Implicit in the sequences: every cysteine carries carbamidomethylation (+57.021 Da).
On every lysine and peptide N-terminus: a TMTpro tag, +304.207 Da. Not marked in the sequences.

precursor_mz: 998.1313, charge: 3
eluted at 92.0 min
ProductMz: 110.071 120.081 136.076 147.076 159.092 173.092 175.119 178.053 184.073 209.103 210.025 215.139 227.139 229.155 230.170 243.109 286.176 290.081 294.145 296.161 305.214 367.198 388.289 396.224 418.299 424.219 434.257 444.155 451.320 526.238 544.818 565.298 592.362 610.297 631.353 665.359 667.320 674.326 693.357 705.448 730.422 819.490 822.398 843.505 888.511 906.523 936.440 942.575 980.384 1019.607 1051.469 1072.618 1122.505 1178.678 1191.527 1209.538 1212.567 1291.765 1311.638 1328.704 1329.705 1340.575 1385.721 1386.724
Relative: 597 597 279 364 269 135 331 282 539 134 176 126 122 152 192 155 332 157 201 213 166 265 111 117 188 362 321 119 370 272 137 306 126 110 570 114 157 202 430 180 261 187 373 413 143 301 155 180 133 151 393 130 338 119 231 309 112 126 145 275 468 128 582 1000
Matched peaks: 110.07 -> imm H | 120.08 -> imm F | 693.36 -> b3+ | 1051.47 -> b6+ | 822.40 -> b4+ | 147.08 -> y1+ | 1122.51 -> b7+ | 434.26 -> b1+ | 1209.54 -> b8+ | 565.30 -> b2+ | 136.08 -> imm Y | 1191.53 -> b8-H2O+ | 674.33 -> y6+ | 294.15 -> y2+ | 305.21 -> cleaved tag | 936.44 -> b5+ | 1311.64 -> y11+ | 1340.58 -> b9+ | 665.36 -> a3+ | 1212.57 -> y10+
Possible peptides: {"EMQENDASMQNVVFDYLHATAFQ": "99%"}
Modified residues: only the fixed ones
Molecular formula: C124[13C]7H195N31[15N]2O43S2
Calculated monoisotopic mass: 2991.3703 Da
Matched intensity: 35%
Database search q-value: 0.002
Protein match: Cytochrome b-c1 complex subunit 1, mitochondrial (Uqcrc1, Q9CZ13)
Termini: one end was not made by the enzyme

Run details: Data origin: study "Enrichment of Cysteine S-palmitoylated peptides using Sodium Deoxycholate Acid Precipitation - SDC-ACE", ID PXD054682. Organisms in this study: Acyrthosiphon pisum and Mus musculus. Experimental condition: material: tissue membrane protein fraction (pooled TMT mix of six tissues); tmt channels: kidney, heart, brain, liver, brown adipose tissue, white adipose tissue (2 replicates each), tissue mixture; extract: SDC-ACE enriched de-palmitoylated peptides; method: TMTpro labelling, high pH RP fractionation, Orbitrap Exploris 480, HCD; fraction: high pH fraction 04. Proteolysis: trypsin. Which fragmentation method? HCD.